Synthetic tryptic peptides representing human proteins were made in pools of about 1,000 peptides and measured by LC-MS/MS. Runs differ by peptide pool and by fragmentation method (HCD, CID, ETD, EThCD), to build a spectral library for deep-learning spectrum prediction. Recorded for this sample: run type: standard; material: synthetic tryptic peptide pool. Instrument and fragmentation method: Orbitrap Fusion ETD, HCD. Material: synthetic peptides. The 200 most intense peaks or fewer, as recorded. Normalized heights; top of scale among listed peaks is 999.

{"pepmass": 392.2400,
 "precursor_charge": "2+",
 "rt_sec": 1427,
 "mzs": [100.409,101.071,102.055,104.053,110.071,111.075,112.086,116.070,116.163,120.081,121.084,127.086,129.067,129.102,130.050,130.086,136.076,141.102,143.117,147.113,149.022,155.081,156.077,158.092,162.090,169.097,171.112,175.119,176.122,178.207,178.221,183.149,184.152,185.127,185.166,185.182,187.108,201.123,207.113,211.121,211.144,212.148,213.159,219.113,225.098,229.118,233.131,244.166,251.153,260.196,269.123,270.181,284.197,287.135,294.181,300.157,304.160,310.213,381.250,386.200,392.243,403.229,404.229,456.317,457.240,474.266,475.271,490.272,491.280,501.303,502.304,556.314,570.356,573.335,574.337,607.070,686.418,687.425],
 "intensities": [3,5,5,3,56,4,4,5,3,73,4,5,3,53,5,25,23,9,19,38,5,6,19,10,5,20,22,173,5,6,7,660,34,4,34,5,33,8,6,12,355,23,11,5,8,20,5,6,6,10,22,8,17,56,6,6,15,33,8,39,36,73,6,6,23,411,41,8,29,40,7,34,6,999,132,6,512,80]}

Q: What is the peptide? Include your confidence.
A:
1. PLVAVER	99%

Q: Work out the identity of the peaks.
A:
102.055 imm(E)
112.086 imm(R-17)
143.117 VA-28 internal
158.092 y1-17
171.112 VA internal
175.119 y1
176.122 y1+i
183.149 a2
184.152 a2+i
185.166 LV-28 internal
201.123 VE-28 internal
211.144 b2
212.148 b2+i
213.159 LV internal
229.118 VE internal
270.181 VAV internal
284.197 LVA internal
287.135 y2-17
300.157 AVE internal
304.160 y2
310.213 b3
381.250 b4
386.200 y3-17
392.243 prec^2
403.229 y3
404.229 y3+i
457.240 y4-17
474.266 y4
475.271 y4+i
556.314 y5-17
573.335 y5
574.337 y5+i
686.418 y6
687.425 y6+i